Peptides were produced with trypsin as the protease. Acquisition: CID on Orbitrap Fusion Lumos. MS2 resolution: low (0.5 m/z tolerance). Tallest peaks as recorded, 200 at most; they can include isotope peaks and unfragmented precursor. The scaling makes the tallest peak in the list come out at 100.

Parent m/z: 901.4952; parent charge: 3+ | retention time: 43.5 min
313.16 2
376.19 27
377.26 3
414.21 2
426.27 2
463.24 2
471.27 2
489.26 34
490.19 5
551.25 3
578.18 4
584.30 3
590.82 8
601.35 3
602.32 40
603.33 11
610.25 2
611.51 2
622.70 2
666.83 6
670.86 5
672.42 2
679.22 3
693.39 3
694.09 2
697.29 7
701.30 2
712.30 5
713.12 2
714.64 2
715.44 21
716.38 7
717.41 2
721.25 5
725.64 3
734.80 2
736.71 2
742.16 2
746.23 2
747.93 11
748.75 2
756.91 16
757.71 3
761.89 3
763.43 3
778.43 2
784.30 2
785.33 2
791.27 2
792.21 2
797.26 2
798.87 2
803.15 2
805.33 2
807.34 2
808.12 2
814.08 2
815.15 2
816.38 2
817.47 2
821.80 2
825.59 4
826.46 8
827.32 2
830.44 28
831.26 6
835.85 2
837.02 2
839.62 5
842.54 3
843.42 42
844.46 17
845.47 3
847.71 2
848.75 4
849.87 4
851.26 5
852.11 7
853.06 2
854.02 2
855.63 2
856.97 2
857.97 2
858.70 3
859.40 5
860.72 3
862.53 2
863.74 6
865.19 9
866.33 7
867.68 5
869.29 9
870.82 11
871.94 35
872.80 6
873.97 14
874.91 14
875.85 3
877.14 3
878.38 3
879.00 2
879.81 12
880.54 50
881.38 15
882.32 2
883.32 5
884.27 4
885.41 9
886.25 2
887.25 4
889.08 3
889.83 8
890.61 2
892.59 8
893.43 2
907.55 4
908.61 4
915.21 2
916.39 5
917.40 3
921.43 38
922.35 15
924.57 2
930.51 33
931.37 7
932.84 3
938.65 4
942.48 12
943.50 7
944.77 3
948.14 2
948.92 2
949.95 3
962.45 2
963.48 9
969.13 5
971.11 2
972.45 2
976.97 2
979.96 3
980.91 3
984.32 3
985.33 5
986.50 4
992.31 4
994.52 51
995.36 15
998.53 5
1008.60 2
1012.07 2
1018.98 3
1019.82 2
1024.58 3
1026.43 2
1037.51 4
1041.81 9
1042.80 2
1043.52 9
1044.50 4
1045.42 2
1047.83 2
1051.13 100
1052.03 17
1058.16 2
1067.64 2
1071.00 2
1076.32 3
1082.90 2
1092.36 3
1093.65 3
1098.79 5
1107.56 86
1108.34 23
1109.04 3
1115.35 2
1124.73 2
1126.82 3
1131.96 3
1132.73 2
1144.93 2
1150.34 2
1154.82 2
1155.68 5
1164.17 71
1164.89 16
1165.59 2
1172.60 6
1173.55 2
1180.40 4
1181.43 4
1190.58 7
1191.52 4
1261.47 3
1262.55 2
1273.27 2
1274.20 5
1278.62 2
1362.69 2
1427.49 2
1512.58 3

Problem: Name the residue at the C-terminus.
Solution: Residue: lysine (K).

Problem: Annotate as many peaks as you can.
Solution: y(1) +K[TMT6plex] = 376.19 | y(2) +L = 489.26 | y(3) +L = 602.32 | y(4) +I = 715.44 | y(5) +Q = 843.42 | y(6) +V = 942.48 | y(7) +T = 1043.52 | y(8) +M[Oxidation] = 1190.58 | y(11)++ +C[Carbamidomethyl]TA = 761.89 | b(3) +[TMT6plex]-ALH = 551.25 | b(12) = 1512.58 | b(12)++ = 756.91 | b(13)++ +M[Oxidation] = 830.44 | b(14)++ +T = 880.54 | b(15)++ +V = 930.51 | b(16)++ +Q = 994.52 | b(17)++ +I = 1051.13 | b(18)++ +L = 1107.56 | b(19)++ +L = 1164.17 | y(8)-H2O = 1172.60 | y(13)-H2O++ = 873.97 | b(12)-H2O++ = 747.93 | b(14)-H2O++ = 871.94 | b(15)-H2O++ or b(7)-NH3 = 921.43 | y(1) M+1 = 377.26 | y(2) M+1 = 490.19 | y(3) M+1 = 603.33 | y(4) M+1 = 716.38 | y(5) M+1 = 844.46 | y(6) M+1 = 943.50 | y(7) M+1 = 1044.50 | y(8)-H2O M+1 = 1173.55 | y(8) M+1 = 1191.52

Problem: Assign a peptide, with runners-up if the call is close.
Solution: [TMT6plex]-ALHQGDSLEC[Carbamidomethyl]TAM[Oxidation]TVQILLK[TMT6plex]
Est. probability: 99%
Other candidates: -

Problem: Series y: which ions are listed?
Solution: y1, y2, y3, y4, y5, y6, y7, y8 and y11.

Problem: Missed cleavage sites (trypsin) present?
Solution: There are none.